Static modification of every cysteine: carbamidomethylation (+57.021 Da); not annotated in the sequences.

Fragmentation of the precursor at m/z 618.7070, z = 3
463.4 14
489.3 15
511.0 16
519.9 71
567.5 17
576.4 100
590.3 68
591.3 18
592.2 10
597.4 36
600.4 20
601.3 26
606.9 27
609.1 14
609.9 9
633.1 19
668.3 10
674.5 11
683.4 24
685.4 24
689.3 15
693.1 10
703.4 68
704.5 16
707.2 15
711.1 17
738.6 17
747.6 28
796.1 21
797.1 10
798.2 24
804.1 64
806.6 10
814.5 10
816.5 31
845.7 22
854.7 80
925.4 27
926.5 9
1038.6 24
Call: EIIRNDALLLLTQLTK [very high]
Mods: none; Elemental formula: C83H148N22O25; Calculated monoisotopic mass: 1853.0986 Da; Mass error: +0.3 ppm; Matched intensity: 69%; Bonds covered: 9 of 15; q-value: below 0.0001; Precursor neutral mass: 1853.099 Da; Residues whose order the peaks leave open: E1-I2, I3-L8
What each peak is:
y4	489.3
y5	590.3
y6	703.4
y7	816.5
y14++	806.6
b8	925.4
b8++	463.4
b9	1038.6
b9++	519.9
b10++	576.4
b11++	633.1
b12++	683.4
b13++	747.6
b14++	804.1
b15++	854.7
y6-H2O	685.4
b12-H2O++	674.5
b13-H2O++	738.6
y5 M+1	591.3
y6 M+1	704.5
b8 M+1	926.5

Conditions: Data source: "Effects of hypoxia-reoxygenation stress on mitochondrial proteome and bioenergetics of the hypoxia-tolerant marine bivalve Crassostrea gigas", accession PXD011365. The origin of the sample is Magallana gigas. Sample conditions: material: gill mitochondria; extract: phosphoprotein-enriched mitochondrial proteins. The proteins were cleaved with trypsin. Expect fragment mass errors of up to 0.5 m/z.